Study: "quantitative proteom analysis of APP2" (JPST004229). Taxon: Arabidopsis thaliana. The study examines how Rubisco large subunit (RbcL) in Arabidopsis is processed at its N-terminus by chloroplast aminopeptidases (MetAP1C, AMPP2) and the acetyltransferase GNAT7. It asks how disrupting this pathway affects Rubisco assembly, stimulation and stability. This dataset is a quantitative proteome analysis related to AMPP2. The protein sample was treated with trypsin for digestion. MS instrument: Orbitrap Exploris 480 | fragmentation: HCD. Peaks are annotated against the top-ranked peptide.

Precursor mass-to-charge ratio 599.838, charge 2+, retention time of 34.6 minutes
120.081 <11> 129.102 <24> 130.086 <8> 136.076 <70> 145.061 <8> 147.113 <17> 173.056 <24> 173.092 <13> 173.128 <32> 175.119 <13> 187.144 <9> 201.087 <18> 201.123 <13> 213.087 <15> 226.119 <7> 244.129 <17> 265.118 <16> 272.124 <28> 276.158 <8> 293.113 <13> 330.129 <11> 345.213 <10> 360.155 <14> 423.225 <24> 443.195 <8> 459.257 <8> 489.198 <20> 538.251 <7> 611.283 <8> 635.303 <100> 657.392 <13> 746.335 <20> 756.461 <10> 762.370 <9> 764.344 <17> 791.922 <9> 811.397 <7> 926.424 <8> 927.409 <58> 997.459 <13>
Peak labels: 147.113 [y1 +K]; 345.213 [y3 +PT]; 459.257 [y4 +N]; 657.392 [y6 +VV]; 756.461 [y7 +V]; 201.087 [b2 +AE]; 330.129 [b3 +E]; 129.102 [y1-18]; 130.086 [y1-17]; 173.092 [a2]
Top candidate: AEELVVVNPTK [highly likely, 90%]
Elemental formula: C53H91N13O18
Explained intensity: 18%
Backbone bonds with an ion: 7 of 10
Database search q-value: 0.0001
Residues the ladder does not order: A1-E2, P9-T10
Apparently also in the isolation window: DGVYEPDFEK (2+, m/z 599.77): 173.056 [b2]; 272.124 [b3]; 423.225 [y3]; 538.251 [y4]; 635.303 [y5]; 764.344 [y6]; 927.409 [y7]